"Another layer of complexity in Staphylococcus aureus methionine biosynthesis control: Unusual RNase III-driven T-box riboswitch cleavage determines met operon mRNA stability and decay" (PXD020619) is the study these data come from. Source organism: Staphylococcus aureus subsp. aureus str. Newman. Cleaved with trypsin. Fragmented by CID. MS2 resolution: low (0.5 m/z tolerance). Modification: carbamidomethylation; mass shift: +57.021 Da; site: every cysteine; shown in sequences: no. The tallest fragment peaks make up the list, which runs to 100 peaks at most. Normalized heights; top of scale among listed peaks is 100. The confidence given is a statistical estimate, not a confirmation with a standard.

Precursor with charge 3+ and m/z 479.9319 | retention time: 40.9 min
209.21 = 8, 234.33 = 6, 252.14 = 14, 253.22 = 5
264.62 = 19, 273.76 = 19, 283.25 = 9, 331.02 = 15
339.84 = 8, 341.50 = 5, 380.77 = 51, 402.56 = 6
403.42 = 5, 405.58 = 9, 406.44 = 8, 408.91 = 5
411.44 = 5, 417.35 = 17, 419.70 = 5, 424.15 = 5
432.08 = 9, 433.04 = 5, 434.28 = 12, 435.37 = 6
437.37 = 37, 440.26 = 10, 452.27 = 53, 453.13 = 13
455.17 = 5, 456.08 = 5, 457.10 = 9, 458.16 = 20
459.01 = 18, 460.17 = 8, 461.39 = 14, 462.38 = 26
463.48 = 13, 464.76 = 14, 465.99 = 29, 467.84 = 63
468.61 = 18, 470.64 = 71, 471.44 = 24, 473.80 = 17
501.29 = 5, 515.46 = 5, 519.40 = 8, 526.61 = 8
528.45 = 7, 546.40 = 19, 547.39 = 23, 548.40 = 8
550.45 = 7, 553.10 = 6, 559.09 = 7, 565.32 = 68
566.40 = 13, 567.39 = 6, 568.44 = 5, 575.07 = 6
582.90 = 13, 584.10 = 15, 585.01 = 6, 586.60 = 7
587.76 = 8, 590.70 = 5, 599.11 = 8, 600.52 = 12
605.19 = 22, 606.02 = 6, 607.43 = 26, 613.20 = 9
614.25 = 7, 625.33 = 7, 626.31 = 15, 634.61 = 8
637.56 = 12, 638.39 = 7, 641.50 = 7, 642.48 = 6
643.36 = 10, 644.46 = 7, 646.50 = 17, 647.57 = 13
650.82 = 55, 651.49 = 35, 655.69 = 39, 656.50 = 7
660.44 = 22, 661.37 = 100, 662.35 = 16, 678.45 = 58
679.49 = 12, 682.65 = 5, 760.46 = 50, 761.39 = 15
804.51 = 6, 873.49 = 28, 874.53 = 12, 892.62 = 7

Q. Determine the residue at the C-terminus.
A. Residue: lysine (K).

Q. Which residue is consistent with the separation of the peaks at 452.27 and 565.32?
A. A difference of 113.05 is observed; it matches leucine or isoleucine (L/I), residue mass 113.08.

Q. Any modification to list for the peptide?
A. No, nothing to report.

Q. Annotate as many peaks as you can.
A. b5++ (283.25); b6++ (339.84); y6++ (380.77); y3 (417.35); y7++ (437.37); b4 (452.27); b4 M+1 (453.13); y4 (546.40); b5-H2O (547.39); b5-H2O M+1 (548.40); y9++ (550.45); b5 (565.32); b5 M+1 (566.40); y10++ (607.43); b11-H2O++ (637.56); y5-H2O (643.36); b11++ (646.50); y11++ (650.82); b6-H2O (660.44); y5 (661.37); y5 M+1 (662.35); b6 (678.45); b6 M+1 (679.49); y6 (760.46); y6 M+1 (761.39); y7 (873.49); b8 (892.62)

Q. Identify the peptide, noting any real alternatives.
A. HSNLILVDENRK
Estimated confidence: confident, 99%

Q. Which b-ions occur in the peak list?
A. b4, b5, b6, b8 and b11.

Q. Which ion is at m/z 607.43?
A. The signal at m/z 607.43 is annotated y10++: the last 10 residues (NLILVDENRK), charge 2+.

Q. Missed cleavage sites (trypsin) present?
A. 1, located after R11.